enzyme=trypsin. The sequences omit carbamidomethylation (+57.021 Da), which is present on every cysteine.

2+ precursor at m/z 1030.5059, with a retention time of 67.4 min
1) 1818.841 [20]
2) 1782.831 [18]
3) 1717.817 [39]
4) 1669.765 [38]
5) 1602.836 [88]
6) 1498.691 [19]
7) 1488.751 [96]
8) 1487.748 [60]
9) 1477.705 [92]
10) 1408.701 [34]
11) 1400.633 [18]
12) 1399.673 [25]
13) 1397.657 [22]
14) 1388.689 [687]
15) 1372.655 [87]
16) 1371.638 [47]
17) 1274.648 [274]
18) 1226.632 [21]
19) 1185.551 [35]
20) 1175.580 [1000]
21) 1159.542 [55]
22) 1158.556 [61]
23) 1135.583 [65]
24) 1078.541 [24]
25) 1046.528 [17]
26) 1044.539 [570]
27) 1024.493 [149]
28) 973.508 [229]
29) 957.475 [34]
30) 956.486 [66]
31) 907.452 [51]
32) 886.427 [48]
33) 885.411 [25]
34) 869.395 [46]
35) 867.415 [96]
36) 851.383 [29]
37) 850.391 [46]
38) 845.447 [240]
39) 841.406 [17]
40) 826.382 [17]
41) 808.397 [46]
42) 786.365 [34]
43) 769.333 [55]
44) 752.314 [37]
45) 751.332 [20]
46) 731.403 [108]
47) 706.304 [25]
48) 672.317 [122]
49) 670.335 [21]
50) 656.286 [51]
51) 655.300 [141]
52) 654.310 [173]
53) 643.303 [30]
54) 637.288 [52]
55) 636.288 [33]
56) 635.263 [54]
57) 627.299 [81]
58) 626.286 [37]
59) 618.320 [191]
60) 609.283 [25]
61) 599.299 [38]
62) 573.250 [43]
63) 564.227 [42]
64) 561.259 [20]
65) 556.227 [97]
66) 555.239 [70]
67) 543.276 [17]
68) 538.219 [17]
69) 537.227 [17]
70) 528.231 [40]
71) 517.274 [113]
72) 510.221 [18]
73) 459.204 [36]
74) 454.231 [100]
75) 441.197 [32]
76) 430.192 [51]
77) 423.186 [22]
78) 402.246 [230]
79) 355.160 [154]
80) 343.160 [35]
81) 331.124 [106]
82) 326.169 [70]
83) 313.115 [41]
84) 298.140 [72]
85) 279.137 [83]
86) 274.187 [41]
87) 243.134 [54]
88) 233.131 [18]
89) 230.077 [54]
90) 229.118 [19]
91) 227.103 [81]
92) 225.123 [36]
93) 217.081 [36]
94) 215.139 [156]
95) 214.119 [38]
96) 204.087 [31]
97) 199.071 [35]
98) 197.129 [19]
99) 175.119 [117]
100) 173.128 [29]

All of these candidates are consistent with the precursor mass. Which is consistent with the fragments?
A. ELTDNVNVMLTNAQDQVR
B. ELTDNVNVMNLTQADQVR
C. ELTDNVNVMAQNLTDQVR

Answer: C
Matched b and y ions per candidate: 14 for A, 14 for B and 18 for C.

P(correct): 0.99
Fragment matches: 175.12 (y1), 199.07 (internal TD-H2O), 214.12 (internal NV), 215.14 (a2), 217.08 (internal TD), 225.12 (b2-H2O), 230.08 (internal DN), 243.13 (b2), 274.19 (y2), 313.12 (internal TDN-H2O), 326.17 (b3-H2O), 331.12 (internal TDN), 343.16 (internal DQV), 402.25 (y3), 430.19 (internal TDNV), 441.20 (b4-H2O), 459.20 (b4), 517.27 (y4), 555.24 (b5-H2O), 556.23 (b5-NH3), 573.25 (b5), 618.32 (y5), 654.31 (b6-H2O), 655.30 (b6-NH3), 672.32 (b6), 731.40 (y6), 769.33 (b7-NH3), 786.37 (b7), 845.45 (y7), 867.42 (b8-H2O), 956.49 (y8-NH3), 957.48 (y17-NH3 2+), 973.51 (y8), 1044.54 (y9), 1158.56 (y10-NH3), 1175.58 (y10), 1274.65 (y11), 1388.69 (y12), 1487.75 (y13), 1488.75 (y13 isotope)